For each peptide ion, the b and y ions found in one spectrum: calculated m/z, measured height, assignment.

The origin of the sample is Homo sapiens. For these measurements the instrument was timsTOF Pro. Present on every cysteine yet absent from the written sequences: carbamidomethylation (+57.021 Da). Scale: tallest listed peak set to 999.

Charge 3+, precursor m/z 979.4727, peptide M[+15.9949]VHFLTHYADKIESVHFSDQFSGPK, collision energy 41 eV
mass=575.270;height=999 y10^2
mass=616.282;height=793 b10^2
mass=1277.124;height=677 y22^2
mass=894.443;height=652 b15^2
mass=384.170;height=537 b3
mass=962.972;height=537 b16^2
mass=853.431;height=528 y15^2
mass=736.871;height=462 b12^2
mass=865.405;height=462 y8
mass=680.329;height=454 b11^2
mass=1027.995;height=446 y18^2
mass=1045.492;height=438 b8
mass=1012.473;height=429 y9
mass=301.187;height=413 y3
mass=388.219;height=413 y4
mass=531.238;height=413 b4
mass=882.429;height=405 b7
mass=1080.023;height=396 b18^2
mass=1137.536;height=380 b19^2
mass=1147.048;height=380 y20^2
mass=535.287;height=371 y5
mass=1601.778;height=339 b13
mass=1096.524;height=322 y19^2
mass=1149.532;height=322 y10
mass=663.346;height=305 y6
mass=1231.556;height=248 b10
mass=644.323;height=215 b5
mass=745.370;height=206 b6
mass=1203.590;height=206 y21^2
mass=1335.633;height=173 y12
mass=1036.507;height=91 b17^2
mass=946.463;height=83 y17^2

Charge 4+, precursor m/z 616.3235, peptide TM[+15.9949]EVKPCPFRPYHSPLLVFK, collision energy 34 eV
mass=716.471;height=999 y6
mass=929.495;height=760 y15^2
mass=393.250;height=672 y3
mass=803.503;height=583 y7
mass=477.201;height=513 b4
mass=294.181;height=504 y2
mass=506.334;height=460 y4
mass=880.969;height=460 y14^2
mass=800.954;height=433 y13^2
mass=761.863;height=424 b12^2
mass=619.418;height=416 y5
mass=249.090;height=371 b2
mass=862.380;height=203 b7

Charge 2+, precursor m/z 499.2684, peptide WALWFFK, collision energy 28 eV
mass=441.250;height=999 y3
mass=811.450;height=828 y6
mass=740.413;height=800 y5
mass=294.181;height=662 y2
mass=627.329;height=642 y4
mass=258.124;height=372 b2
mass=371.208;height=327 b3
mass=851.424;height=154 b6
mass=557.287;height=121 b4
mass=704.355;height=25 b5